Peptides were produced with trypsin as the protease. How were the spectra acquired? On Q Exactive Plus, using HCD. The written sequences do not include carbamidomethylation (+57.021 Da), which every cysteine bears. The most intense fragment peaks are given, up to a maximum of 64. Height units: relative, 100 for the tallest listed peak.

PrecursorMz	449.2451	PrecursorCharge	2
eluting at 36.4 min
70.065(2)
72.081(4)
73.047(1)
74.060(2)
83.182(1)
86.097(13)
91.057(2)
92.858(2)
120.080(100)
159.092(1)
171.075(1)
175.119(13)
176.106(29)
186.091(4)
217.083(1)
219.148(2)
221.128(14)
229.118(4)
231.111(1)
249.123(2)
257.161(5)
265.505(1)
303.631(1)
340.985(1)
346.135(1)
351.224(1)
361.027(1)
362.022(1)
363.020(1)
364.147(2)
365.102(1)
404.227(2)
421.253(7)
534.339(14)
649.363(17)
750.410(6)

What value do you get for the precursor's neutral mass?
It is 896.476 Da, since (m/z − 1.00728) × 2 gives that value.

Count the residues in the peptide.
7 residues in total.

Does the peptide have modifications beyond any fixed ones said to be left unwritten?
No.

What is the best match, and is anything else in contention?
1. FTDIFVR (98%)

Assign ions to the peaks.
72.08 = V immonium, 74.06 = T immonium, 86.10 = L/I immonium, 120.08 = F immonium, 175.12 = y1+, 217.08 = TD internal, 221.13 = a2+, 229.12 = DI internal, 231.11 = b2-H2O+, 249.12 = b2+, 257.16 = y2-NH3+, 346.14 = b3-H2O+, 364.15 = b3+, 404.23 = y3-NH3+, 421.25 = y3+, 534.34 = y4+, 649.36 = y5+, 750.41 = y6+

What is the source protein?
Multidrug efflux protein (F7D13_12145, A0ABX6EJ42, Methylocystis rosea), residues 3 to 9; the same sequence is also encoded elsewhere (other genes: 1).

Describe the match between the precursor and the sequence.
m/z (calc) = 449.2451; error = 0.0 ppm.